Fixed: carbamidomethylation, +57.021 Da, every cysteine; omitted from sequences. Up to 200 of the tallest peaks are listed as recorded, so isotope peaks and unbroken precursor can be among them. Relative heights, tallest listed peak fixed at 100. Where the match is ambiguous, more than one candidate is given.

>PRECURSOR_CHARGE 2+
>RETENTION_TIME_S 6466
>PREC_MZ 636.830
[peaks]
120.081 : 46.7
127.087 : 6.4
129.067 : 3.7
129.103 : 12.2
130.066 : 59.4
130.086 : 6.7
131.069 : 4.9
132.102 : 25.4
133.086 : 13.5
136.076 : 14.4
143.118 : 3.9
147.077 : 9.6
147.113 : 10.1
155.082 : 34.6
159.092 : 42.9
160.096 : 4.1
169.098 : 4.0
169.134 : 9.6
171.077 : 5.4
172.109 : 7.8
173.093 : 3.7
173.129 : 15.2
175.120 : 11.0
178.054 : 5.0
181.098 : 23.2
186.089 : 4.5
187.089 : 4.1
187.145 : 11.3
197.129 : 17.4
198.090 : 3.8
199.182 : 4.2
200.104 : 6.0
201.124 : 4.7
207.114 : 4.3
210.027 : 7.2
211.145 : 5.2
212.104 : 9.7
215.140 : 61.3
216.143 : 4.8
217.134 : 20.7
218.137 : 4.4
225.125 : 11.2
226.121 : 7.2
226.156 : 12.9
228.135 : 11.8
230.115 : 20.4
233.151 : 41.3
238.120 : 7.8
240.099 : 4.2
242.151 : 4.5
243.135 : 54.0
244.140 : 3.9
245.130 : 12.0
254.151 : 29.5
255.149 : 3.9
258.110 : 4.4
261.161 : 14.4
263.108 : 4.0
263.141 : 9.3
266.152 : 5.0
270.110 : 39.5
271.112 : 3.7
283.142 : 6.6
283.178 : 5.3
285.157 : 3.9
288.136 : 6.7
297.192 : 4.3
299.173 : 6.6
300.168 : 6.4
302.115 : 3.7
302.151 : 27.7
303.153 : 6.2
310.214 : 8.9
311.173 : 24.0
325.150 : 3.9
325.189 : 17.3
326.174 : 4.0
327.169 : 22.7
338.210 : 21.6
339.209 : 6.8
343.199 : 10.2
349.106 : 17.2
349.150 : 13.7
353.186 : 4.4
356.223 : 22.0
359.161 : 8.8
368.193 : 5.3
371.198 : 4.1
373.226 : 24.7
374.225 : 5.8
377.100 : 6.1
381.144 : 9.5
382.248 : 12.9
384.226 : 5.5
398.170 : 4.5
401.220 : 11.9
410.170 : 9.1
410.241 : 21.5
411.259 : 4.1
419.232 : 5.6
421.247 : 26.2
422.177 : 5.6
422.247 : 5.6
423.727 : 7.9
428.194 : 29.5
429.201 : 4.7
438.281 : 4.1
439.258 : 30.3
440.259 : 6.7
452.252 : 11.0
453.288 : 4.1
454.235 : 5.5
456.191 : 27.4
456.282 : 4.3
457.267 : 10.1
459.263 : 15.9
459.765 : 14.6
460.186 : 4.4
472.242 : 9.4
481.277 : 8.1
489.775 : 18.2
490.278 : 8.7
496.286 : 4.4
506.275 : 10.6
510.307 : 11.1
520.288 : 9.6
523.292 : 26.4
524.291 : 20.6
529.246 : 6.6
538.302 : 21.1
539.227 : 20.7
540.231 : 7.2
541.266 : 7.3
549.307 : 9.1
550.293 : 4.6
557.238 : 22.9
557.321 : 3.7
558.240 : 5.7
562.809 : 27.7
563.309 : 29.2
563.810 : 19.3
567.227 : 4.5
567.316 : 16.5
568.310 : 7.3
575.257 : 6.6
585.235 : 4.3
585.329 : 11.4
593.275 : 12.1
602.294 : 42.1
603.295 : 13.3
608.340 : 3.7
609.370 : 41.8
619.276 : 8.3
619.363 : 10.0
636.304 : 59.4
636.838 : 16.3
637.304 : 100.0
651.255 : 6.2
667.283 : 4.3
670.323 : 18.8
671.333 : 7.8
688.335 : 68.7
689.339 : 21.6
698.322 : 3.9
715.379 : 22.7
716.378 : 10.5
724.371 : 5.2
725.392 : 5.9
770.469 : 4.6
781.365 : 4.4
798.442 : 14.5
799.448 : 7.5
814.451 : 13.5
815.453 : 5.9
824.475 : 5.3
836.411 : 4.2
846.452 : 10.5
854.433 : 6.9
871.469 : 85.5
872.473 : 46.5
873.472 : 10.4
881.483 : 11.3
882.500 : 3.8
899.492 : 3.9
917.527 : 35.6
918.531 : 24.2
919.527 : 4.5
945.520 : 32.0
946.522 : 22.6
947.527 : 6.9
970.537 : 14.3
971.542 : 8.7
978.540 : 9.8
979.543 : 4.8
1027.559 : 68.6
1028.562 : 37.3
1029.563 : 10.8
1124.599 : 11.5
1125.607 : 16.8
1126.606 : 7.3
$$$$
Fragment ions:
m/z 132.102: y1
m/z 233.151: y2
m/z 419.232: y3
m/z 688.335: y6
m/z 243.135: b2
m/z 356.223: b3
m/z 457.267: b4
m/z 585.329: b5
m/z 854.433: b8
m/z 401.220: y3-H2O
m/z 670.323: y6-H2O
m/z 1125.607: y10-H2O
m/z 225.125: b2-H2O
m/z 338.210: b3-H2O
m/z 439.258: b4-H2O
m/z 567.316: b5-H2O
m/z 836.411: b8-H2O
m/z 215.140: a2
m/z 270.110: internal-PGD
m/z 283.142: internal-QPG
m/z 325.189: internal-LTQ-H2O
m/z 327.169: internal-TQP
m/z 343.199: internal-LTQ
m/z 398.170: internal-QPGD
m/z 456.191: internal-PGDW
m/z 456.282: internal-LLTQ
m/z 460.186: internal-GDWT
m/z 557.238: internal-PGDWT
m/z 159.092: imm. W
m/z 160.096: imm. W M+1
m/z 216.143: a2 M+1
m/z 244.140: b2 M+1
m/z 271.112: internal-PGD M+1
m/z 440.259: b4-H2O M+1
m/z 558.240: internal-PGDWT M+1
m/z 689.339: y6 M+1
m/z 1126.606: y10-H2O M+1
What it could be:
1. ELLTQPGDWTL [very strong]
Modified residues: none | Formula: C58H89N13O19 | Calculated monoisotopic mass: 1271.6398 Da | Explained intensity: 24% | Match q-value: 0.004 | Species: Homo sapiens | Measured neutral mass: 1271.645 Da | Order not shown by the fragments: E1-L2, P6-D8

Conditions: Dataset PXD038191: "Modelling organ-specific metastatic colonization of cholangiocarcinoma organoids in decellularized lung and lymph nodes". This sample is of Homo sapiens origin. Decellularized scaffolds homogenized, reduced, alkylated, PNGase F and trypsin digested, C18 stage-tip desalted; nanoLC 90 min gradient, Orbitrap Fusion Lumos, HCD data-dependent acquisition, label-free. Experimental condition: material: decellularized lung tissue. The peptides come from proteins digested with trypsin. Instrument = Orbitrap Fusion Lumos; fragmentation = HCD.